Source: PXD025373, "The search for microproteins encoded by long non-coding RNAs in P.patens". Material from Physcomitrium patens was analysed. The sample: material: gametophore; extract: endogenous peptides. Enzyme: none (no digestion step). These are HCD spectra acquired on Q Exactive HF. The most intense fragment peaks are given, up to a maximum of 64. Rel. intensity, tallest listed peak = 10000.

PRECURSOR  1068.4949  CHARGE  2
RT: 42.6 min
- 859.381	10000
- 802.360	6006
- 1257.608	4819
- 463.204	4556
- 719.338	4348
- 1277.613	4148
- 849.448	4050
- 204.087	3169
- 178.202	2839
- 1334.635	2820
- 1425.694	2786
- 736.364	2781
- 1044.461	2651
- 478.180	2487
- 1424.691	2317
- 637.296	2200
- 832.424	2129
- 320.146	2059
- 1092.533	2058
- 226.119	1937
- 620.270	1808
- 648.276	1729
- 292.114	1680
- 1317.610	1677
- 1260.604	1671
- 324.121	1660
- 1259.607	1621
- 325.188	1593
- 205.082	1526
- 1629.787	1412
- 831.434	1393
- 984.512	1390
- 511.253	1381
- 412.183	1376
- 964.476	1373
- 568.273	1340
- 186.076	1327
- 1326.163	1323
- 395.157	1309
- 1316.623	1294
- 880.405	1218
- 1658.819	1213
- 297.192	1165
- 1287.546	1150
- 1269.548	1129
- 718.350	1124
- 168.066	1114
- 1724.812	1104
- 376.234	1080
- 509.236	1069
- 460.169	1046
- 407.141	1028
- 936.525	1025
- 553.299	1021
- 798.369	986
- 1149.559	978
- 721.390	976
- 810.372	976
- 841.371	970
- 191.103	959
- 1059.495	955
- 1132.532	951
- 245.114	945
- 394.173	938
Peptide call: QPDAPQVIDQGQGPGGIADSGE
Estimated probability: 99%
Theoretical neutral mass: 2134.9767 Da | Bond coverage: 15 of 21 | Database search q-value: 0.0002 | Source protein: Lon protease homolog 2, peroxisomal (LOC112286968, A0A2K1K325) | Protein's organism: Physcomitrium patens | Observed mass: 2134.975 Da | Order taken from the database: Q1-P2, D3-A4, P14-I17, G21-E22
Ions assigned: 205.082 = y2 | 292.114 = y3 | 407.141 = y4 | 478.180 = y5 | 802.360 = y9 | 859.381 = y10 | 1044.461 = y12 | 1287.546 = y14 | 1724.812 = y18 | 226.119 = b2 | 412.183 = b4 | 509.236 = b5 | 637.296 = b6 | 736.364 = b7 | 849.448 = b8 | 964.476 = b9 | 1092.533 = b10 | 1149.559 = b11 | 1277.613 = b12 | 1334.635 = b13 | 1658.819 = b17 | 460.169 = y5-H2O | 841.371 = y10-H2O | 1269.548 = y14-H2O | 324.121 = b3-NH3 | 394.173 = b4-H2O | 395.157 = b4-NH3 | 620.270 = b6-NH3 | 718.350 = b7-H2O | 719.338 = b7-NH3 | 831.434 = b8-H2O | 832.424 = b8-NH3 | 1132.532 = b11-NH3 | 1259.607 = b12-H2O | 1316.623 = b13-H2O | 1317.610 = b13-NH3 | 1059.495 = parent-H2O^2 | 325.188 = PQV internal | 511.253 = PGGIAD internal | 553.299 = PQVID internal | 1260.604 = b12-H2O isotope
Probably mixed in: LVDRDSGLQTGDPAGFTATDT/2 at m/z 1069.00, with 880.405 = y9 | 984.512 = b9 | 1257.608 = b12 | 1425.694 = b14 | 1629.787 = b16